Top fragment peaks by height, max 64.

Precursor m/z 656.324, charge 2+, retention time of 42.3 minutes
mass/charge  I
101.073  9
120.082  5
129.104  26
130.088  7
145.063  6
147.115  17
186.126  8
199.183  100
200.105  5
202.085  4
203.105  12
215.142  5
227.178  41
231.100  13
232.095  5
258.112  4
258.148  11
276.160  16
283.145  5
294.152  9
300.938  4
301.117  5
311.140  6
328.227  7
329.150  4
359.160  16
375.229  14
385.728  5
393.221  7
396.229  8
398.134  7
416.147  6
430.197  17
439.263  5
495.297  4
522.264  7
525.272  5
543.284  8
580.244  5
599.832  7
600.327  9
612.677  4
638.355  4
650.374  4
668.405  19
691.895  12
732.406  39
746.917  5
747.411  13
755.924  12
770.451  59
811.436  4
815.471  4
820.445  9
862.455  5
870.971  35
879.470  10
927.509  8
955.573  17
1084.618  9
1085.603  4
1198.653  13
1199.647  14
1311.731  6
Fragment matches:
  147.12 y1
  294.15 y2
  393.22 y3
  522.26 y4
  732.41 y6
  879.47 y7
  145.06 b2
  232.10 b3
  580.24 b6
  129.10 y1-18
  130.09 y1-17
  668.41 y6-64
  862.46 y7-17
  301.12 b4-18
  416.15 b5-17
  120.08 Imm-F
Candidate peptides: {"SGSSNFPIEVM(+15.99)K": "99%"}
Modified residues: oxidation on M11
Elemental formula: C56H90N14O20S
Monoisotopic mass: 1310.6177 Da
Cleavages seen: 8 of 11
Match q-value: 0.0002
Neutral mass: 1310.633 Da
Further peaks fit a co-eluting peptide: ILTEQALNEGKPANIVEK [z=3] - b2 227.18, y2 276.16, b3 328.23, y3 375.23, y7 770.45, y9 955.57, y10 1084.62, y11 1198.65

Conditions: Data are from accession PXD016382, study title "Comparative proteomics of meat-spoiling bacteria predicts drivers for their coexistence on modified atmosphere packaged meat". Sample conditions: material: bacterial cells; medium: meat simulation medium; time: exponential growth phase. Enzyme used for proteolysis: trypsin. Instrument: Q Exactive HF-X (fragmentation by HCD).